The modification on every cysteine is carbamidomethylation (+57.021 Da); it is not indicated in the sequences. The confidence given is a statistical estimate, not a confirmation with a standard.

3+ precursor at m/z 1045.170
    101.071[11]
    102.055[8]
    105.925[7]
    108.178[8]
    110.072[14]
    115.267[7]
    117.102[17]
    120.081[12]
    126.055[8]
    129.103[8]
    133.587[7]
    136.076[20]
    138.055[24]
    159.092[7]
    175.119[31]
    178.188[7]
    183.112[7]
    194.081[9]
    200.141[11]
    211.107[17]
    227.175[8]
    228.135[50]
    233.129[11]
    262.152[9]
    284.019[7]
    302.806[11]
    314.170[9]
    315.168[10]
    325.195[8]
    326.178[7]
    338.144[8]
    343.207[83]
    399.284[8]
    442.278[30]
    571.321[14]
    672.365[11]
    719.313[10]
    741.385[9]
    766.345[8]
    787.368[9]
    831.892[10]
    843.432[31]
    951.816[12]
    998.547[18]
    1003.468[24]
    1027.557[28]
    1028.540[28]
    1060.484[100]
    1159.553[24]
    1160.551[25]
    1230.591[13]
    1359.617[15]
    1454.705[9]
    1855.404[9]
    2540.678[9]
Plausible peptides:
* VQTEDQYSFIHEALLEAVGCGNTEVPAR [90%]
Chemical formula: C135H209N37O47S | Calculated mass: 3132.4822 Da | Termini: one end was not made by the enzyme | Order not shown by the fragments: V1-Q2, T3-E16, G21-N22, P26-A27
Fragment assignments: 101.071 -> Imm-Q; 102.055 -> Imm-E; 110.072 -> Imm-H; 120.081 -> Imm-F; 136.076 -> Imm-Y; 175.119 -> y_1; 200.141 -> a_2; 211.107 -> b_2-NH3; 227.175 -> internal LL; 228.135 -> b_2; 314.170 -> internal EAL; 338.144 -> internal HEA; 343.207 -> y_3; 442.278 -> y_4; 571.321 -> y_5; 672.365 -> y_6; 766.345 -> b_13-NH3++; 843.432 -> y_8; 1003.468 -> y_9; 1060.484 -> y_10; 1159.553 -> y_11; 1160.551 -> y_11 13C; 1230.591 -> y_12; 1454.705 -> y_14-H2O

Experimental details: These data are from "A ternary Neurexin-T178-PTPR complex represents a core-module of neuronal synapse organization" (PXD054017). The study covers Mus musculus and Rattus norvegicus. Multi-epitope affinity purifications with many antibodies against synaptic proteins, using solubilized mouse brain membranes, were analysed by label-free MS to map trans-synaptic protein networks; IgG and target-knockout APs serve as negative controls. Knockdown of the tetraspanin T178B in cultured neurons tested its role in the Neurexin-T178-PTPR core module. Digestion was done with trypsin.